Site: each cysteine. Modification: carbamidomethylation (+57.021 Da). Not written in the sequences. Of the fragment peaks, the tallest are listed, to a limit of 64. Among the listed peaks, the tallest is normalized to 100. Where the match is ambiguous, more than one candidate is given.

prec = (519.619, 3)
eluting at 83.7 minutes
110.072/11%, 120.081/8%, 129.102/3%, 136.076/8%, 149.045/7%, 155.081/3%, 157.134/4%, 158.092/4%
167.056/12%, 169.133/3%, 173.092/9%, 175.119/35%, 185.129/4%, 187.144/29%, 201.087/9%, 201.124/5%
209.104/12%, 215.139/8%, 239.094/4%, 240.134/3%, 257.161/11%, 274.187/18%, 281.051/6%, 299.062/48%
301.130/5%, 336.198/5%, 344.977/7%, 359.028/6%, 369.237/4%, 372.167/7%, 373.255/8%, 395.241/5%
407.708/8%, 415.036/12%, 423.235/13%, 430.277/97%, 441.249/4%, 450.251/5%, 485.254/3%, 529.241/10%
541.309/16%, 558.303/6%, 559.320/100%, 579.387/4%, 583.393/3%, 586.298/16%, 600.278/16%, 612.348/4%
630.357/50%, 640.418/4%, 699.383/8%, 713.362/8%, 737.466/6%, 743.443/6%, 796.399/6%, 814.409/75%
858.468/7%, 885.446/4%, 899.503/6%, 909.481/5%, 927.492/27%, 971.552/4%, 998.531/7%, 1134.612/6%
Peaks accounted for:
m/z 559.320: y5
m/z 430.277: y4
m/z 814.409: b7
m/z 630.357: y6
m/z 175.119: y1
m/z 187.144: a2
m/z 927.492: b8
m/z 274.187: y2
m/z 541.309: y5-H2O
m/z 586.298: b5
m/z 423.235: b4
m/z 209.104: int. AH
m/z 110.072: imm H
m/z 257.161: y2-NH3
m/z 529.241: int. HYLD
m/z 201.087: int. AE
m/z 173.092: int. AE-CO
m/z 136.076: imm Y
m/z 373.255: y3
m/z 699.383: b6
m/z 215.139: b2
m/z 407.708: b7++
m/z 858.468: y8
m/z 372.167: int. AHY
m/z 998.531: b9
m/z 743.443: y7
m/z 1134.612: y10
m/z 899.503: a8
m/z 558.303: a5
m/z 796.399: b7-H2O
m/z 395.241: a4
m/z 909.481: b8-H2O
m/z 301.130: int. HY
m/z 612.348: y6-H2O
m/z 185.129: int. LA
m/z 971.552: y9
m/z 157.134: int. LA-CO
m/z 158.092: y1-NH3
m/z 485.254: int. LAHY
Proposed peptide: TLAHYLDLAEGVVR, probability 99%
Modifications: none
Calculated monoisotopic mass: 1555.8358 Da
Explained intensity: 78%
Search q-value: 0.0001
Protein: Glutamine--fructose-6-phosphate aminotransferase [isomerizing] (glmS, A0ABX6EL91)
Order not fixed by the main ion series: T1-L2, A3-H4

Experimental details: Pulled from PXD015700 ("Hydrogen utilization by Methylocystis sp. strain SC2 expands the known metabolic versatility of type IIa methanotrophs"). The sample was obtained from Methylocystis hydrogenophila. Recorded for this sample: strain: SC2; material: cells. The proteins underwent trypsin digestion. Instrument for these spectra: Q Exactive.